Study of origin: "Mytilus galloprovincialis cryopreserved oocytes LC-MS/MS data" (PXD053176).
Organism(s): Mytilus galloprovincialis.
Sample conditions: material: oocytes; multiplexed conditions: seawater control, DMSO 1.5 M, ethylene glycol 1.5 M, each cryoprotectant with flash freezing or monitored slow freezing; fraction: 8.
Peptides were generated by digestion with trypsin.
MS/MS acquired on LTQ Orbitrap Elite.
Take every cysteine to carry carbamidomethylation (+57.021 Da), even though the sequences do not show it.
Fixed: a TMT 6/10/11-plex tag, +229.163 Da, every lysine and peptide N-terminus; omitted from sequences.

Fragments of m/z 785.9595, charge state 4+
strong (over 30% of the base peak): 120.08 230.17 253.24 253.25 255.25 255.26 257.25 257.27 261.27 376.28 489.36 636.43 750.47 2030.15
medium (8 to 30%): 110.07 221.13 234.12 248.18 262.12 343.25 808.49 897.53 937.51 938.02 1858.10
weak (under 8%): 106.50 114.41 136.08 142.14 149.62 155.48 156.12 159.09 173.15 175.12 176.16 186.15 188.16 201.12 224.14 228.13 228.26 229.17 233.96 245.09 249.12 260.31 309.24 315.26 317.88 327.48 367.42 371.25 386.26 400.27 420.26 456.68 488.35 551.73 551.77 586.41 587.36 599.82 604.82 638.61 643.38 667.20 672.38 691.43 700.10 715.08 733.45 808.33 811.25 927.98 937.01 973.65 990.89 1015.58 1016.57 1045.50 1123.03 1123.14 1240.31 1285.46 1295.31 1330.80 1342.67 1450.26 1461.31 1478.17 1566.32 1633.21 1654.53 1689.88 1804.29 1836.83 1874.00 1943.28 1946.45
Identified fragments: [(120.08, "imm F"), (159.09, "imm W"), (230.17, "cleaved tag"), (315.26, "a1"), (343.25, "b1"), (376.28, "y1"), (400.27, "b2"), (489.36, "y2"), (636.43, "y3"), (643.38, "b4"), (715.08, "b13^3"), (733.45, "y4-NH3"), (750.47, "y4"), (808.49, "b8^2"), (897.53, "y5"), (1015.58, "b12^2"), (1858.10, "b10"), (2030.15, "b12")]
Proposed peptide: IGWGKKEEIEGDLTFNFIK (prob. 99%)
Modified residues: only the fixed ones | Molecular formula: C136[13C]16H238N28[15N]4O38 | Monoisotopic mass: 3139.8093 Da | Matched intensity: 39% | Bond coverage: 12 of 18